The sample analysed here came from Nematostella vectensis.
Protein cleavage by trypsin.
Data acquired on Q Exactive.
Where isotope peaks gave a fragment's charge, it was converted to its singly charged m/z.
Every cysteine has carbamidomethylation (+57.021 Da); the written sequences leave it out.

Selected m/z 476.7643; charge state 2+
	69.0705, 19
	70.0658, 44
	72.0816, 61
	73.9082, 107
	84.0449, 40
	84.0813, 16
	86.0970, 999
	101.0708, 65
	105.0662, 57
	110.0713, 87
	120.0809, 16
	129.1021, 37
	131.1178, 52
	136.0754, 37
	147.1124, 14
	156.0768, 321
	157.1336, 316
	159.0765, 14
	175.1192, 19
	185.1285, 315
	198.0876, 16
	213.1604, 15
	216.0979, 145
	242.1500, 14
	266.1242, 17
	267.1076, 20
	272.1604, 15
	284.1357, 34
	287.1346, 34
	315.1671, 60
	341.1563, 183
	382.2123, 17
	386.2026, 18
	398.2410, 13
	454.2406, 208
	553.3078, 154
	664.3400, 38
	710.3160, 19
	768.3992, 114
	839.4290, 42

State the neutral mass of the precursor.
A neutral mass of 951.514 Da follows from (m/z − 1.00728) × 2.

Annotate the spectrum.
ion	m/z
y1 +H	156.0768
y2 +Q	284.1357
y3 +G	341.1563
y4 +L	454.2406
y5 +V	553.3078
y7 +SQ	768.3992
y8 +A	839.4290
b2 +IA	185.1285
b3 +S	272.1604
y2-H2O	266.1242
y2-NH3	267.1076
y6-NH3	664.3400
b4-H2O	382.2123
a2	157.1336
internal-AS	159.0765
internal-SQ-H2O	198.0876
internal-VL	213.1604
internal-SQ	216.0979
internal-ASQ	287.1346
internal-SQV	315.1671
internal-ASQV	386.2026
internal-QVLG	398.2410
immonium V	72.0816
immonium Q-NH3	84.0449
immonium L/I	86.0970
immonium Q	101.0708
immonium H	110.0713

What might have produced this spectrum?
  IASQVLGQH [confident, 99%]

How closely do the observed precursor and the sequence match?
Theoretical m/z 476.7642; mass error +0.3 ppm.

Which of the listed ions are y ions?
y1, y2, y3, y4, y5, y7 and y8.

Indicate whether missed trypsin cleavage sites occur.
No missed cleavages.

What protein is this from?
40S ribosomal protein S19 (NEMVEDRAFT_v1g172396, A7SN77), residues 135 to 143.